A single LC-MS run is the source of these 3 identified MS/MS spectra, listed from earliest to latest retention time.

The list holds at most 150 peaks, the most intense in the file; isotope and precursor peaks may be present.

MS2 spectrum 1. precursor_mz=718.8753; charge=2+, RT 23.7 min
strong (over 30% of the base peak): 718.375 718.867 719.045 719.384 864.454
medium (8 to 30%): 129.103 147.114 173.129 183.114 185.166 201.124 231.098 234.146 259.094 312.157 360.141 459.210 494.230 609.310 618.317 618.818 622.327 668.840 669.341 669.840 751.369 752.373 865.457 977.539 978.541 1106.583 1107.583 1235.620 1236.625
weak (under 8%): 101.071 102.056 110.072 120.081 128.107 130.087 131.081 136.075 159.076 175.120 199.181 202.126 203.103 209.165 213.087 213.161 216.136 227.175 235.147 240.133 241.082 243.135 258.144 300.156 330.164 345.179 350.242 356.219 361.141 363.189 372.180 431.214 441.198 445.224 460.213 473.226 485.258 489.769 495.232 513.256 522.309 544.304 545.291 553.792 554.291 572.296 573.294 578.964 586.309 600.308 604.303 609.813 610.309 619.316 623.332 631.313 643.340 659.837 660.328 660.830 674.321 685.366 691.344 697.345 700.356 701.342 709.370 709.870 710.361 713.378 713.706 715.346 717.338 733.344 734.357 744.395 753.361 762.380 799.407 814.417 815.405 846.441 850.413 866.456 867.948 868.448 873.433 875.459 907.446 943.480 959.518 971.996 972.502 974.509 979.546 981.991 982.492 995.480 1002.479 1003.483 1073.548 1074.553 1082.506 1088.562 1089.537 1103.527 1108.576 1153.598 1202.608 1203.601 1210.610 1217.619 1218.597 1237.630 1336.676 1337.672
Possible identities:
#1 VTEEILEKMESK at M+1 (confidence 99%)
Chemical formula: C61H106N14O23S
Theoretical neutral mass: 1434.7276 Da
Matched intensity: 63%
From protein: DNA-directed RNA polymerase subunit beta (rpoB1, Q6LXI9)
Protein positions: 74-85
Fragment annotation: 718.375: parent^2+ | 864.454: y7 | 668.840: y11^2+ | 751.369: y6 | 865.457: y7 isotope | 234.146: y2 | 669.341: y11^2+ isotope | 173.129: a2 | 977.539: y8 | 129.103: y1-H2O | 459.210: b4 | 1106.583: y9 | 201.124: b2 | 1235.620: y10 | 622.327: y5 | 1236.625: y10 isotope | 312.157: b3-H2O | 978.541: y8 isotope | 618.317: y10^2+ | 183.114: b2-H2O | 360.141: TEE internal | 1107.583: y9 isotope | 618.818: y10^2+ isotope | 494.230: y4 | 231.098: TE internal | 752.373: y6 isotope | 147.114: y1 | 609.310: y10-H2O^2+ | 669.840: y11^2+ 2nd isotope | 259.094: EE internal | 572.296: b5 | 709.870: parent-H2O^2+ isotope | 709.370: parent-H2O^2+ | 473.226: TEEI internal | 1202.608: b10 | 623.332: y5 isotope | 460.213: b4 isotope | 554.291: y9^2+ isotope | 1336.676: y11 | 553.792: y9^2+ | 1237.630: y10 2nd isotope | 330.164: b3 | 363.189: y3 | 102.056: Imm-E | 345.179: y3-H2O | 846.441: y7-H2O | 130.087: y1-NH3 | 609.813: y10-H2O^2+ isotope | 544.304: a5 | 203.103: TE-CO internal | 619.316: y10^2+ 2nd isotope | 866.456: y7 2nd isotope | 441.198: b4-H2O | 659.837: y11-H2O^2+ | 372.180: EEI internal | 243.135: EI internal | 1337.672: y11 isotope | 431.214: a4 | 216.136: y2-H2O | 814.417: b7 | 979.546: y8 2nd isotope | 1217.619: y10-H2O | 660.328: y11-NH3^2+ | 213.087: TE-H2O internal | 356.219: EIL internal | 1088.562: y9-H2O | 1218.597: y10-NH3 | 199.181: IL-CO internal | 235.147: y2 isotope | 573.294: b5 isotope | 241.082: EE-H2O internal | 495.232: y4 isotope | 258.144: EK internal | 660.830: y11-NH3^2+ isotope | 202.126: b2 isotope | 610.309: y10-H2O^2+ 2nd isotope | 240.133: EK-H2O internal | 227.175: IL internal

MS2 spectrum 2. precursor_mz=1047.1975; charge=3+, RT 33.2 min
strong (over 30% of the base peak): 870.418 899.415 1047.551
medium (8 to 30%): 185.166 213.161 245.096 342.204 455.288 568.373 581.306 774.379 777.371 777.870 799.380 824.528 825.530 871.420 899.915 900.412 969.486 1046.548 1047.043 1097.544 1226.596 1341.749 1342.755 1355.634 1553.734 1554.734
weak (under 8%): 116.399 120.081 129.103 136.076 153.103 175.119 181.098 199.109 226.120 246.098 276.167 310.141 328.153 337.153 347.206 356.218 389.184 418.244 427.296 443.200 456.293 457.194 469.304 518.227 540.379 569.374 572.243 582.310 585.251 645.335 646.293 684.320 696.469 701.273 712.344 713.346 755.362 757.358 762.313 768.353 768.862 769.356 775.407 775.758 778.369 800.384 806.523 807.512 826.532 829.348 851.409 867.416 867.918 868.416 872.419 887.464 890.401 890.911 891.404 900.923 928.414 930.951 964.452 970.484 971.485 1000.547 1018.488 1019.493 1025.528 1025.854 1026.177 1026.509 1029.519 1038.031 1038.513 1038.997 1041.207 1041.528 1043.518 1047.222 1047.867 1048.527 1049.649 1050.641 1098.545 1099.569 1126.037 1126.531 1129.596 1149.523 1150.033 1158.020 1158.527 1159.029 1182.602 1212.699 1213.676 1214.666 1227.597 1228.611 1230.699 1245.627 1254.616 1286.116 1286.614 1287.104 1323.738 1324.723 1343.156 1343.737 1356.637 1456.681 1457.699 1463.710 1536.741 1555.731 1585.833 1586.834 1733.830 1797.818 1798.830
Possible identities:
#1 LVELLKQPQYEPM[Oxidation]PTEEQVASMYAATR at M+1 (confidence 85%)
#2 LVELLKQPQYEP[Oxidation]MPTEEQVASMYAATR at M+1 (confidence 15%)
Too few site-determining ions to place the modification firmly.
Chemical formula: C138H220N34O45S2
Theoretical neutral mass: 3137.5413 Da
Matched intensity: 69%
From protein: ATP synthase subunit alpha (atpA, Q72E02)
Protein positions: 416-442
Fragment annotation (first sequence): 899.415: y16^2+ | 870.418: y8 | 899.915: y16^2+ isotope | 1553.734: y14 | 824.528: b7 | 245.096: PM[Oxidation] internal | 777.371: y14^2+ | 1341.749: b11 | 799.380: y7 | 1554.734: y14 isotope | 455.288: b4 | 969.486: y9 | 777.870: y14^2+ isotope | 342.204: b3 | 1342.755: b11 isotope | 871.420: y8 isotope | 1097.544: y10 | 900.412: y16^2+ 2nd isotope | 185.166: a2 | 1226.596: y11 | 213.161: b2 | 825.530: b7 isotope | 581.306: y5 | 1355.634: y12 | 568.373: b5 | 1158.527: y20^2+ isotope | 712.344: y6 | 518.227: PQYE internal | 970.484: y9 isotope | 418.244: y4 | 1227.597: y11 isotope | 867.416: y16-CH4SO^2+ | 867.918: y16-CH4SO^2+ isotope | 806.523: b7-H2O | 1098.545: y10 isotope | 1212.699: b10 | 800.384: y7 isotope | 347.206: y3 | 1555.731: y14 2nd isotope | 175.119: y1 | 1585.833: b13 | 1158.020: y20^2+ | 778.369: y14^2+ 2nd isotope | 457.194: PTEE internal | 585.251: PTEEQ internal | 768.862: y14-NH3^2+ | 1356.637: y12 isotope | 1025.854: parent-CH4SO^3+ isotope | 1797.818: y16 | 684.320: PTEEQV internal | 872.419: y8 2nd isotope | 1049.649: b9 | 181.098: PT-H2O internal | 1586.834: b13 isotope | 696.469: b6 | 1159.029: y20^2+ 2nd isotope | 762.313: PQYEPM[Oxidation] internal | 1025.528: parent-CH4SO^3+ | 1798.830: y16 isotope | 136.076: Imm-Y | 226.120: QP internal | 456.293: b4 isotope | 328.153: PTE internal | 276.167: y2 | 1733.830: y16-CH4SO | 427.296: a4 | 572.243: PM[Oxidation]PTE internal | 310.141: PTE-H2O internal | 199.109: PT internal | 868.416: y16-CH4SO^2+ 2nd isotope | 569.374: b5 isotope | 356.218: ELL internal | 389.184: PQY internal | 971.485: y9 2nd isotope | 1324.723: b11-NH3 | 1463.710: y25^2+ | 1228.611: y11 2nd isotope | 443.200: PM[Oxidation]PT internal | 1456.681: y13 | 246.098: PM[Oxidation] internal isotope | 826.532: b7 2nd isotope | 540.379: a5 | 713.346: y6 isotope | 582.310: y5 isotope | 1323.738: b11-H2O

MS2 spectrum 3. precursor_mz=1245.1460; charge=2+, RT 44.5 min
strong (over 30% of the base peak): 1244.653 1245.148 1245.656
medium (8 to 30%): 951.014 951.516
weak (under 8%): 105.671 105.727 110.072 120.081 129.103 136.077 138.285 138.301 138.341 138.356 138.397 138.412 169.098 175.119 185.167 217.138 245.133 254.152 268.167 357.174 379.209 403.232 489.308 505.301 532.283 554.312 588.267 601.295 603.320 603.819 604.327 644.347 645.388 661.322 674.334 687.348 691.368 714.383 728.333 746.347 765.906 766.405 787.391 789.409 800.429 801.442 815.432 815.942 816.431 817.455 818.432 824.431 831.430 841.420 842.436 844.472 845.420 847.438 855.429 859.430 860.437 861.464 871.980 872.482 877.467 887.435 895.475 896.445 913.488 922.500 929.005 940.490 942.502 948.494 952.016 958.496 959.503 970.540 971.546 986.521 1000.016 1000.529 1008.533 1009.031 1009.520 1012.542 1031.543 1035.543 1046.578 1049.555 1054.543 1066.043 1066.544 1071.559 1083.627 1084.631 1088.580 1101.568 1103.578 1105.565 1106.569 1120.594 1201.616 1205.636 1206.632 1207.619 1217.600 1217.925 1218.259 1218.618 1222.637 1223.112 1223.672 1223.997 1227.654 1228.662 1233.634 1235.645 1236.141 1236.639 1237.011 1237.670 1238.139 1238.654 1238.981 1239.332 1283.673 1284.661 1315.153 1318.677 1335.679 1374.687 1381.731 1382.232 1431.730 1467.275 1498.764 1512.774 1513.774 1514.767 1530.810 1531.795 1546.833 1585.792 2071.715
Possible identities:
#1 MLLDDGTLVPLDVAAFREEVER at M+1 (confidence 99%)
Chemical formula: C109H178N28O36S
Theoretical neutral mass: 2487.2679 Da
Matched intensity: 83%
From protein: Cation-transporting ATPase, E1-E2 family (DVU_1993, Q72AJ9)
Protein positions: 489-510
Fragment annotation: 1245.148: parent^2+ isotope | 1244.653: parent^2+ | 1245.656: parent^2+ 2nd isotope | 951.516: y17^2+ isotope | 951.014: y17^2+ | 1009.031: y18^2+ isotope | 1008.533: y18^2+ | 1205.636: y10 | 1236.141: parent-NH3^2+ | 952.016: y17^2+ 2nd isotope | 175.119: y1 | 1236.639: parent-NH3^2+ isotope | 1235.645: parent-H2O^2+ | 1206.632: y10 isotope | 1513.774: y13-NH3 | 1514.767: y13-NH3 isotope | 765.906: y13^2+ | 958.496: b9 | 766.405: y13^2+ isotope | 859.430: b8 | 1530.810: y13 | 841.420: b8-H2O | 403.232: y3 | 942.502: y17-NH3^2+ | 1283.673: b12 | 959.503: b9 isotope | 532.283: y4 | 872.482: y15^2+ isotope | 913.488: y16-H2O^2+ | 940.490: b9-H2O | 661.322: y5 | 815.432: y14^2+ | 245.133: b2 | 728.333: b7-H2O | 1066.544: y19^2+ isotope | 871.980: y15^2+ | 120.081: Imm-F | 217.138: a2 | 922.500: y16^2+ | 1066.043: y19^2+ | 1000.016: y18-NH3^2+ | 860.437: b8 isotope | 746.347: b7 | 1512.774: y13-H2O | 1035.543: y8 | 831.430: a8 | 588.267: b5

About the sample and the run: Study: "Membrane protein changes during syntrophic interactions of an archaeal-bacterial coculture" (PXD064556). Species in the dataset: Nitratidesulfovibrio vulgaris str. Hildenborough and Methanococcus maripaludis S2. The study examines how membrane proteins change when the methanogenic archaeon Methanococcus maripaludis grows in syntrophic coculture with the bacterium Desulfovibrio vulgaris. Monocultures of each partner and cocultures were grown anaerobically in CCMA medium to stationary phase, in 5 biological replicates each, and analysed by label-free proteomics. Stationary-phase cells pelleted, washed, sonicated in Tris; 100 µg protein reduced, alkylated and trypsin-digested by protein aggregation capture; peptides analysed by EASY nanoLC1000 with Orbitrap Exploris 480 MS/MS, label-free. Sample details: material: whole cells; medium: CCMA medium, anaerobic, 37 °C; time: stationary phase. Proteins were proteolysed with trypsin. MS/MS on Orbitrap Exploris 480, fragmentation by HCD.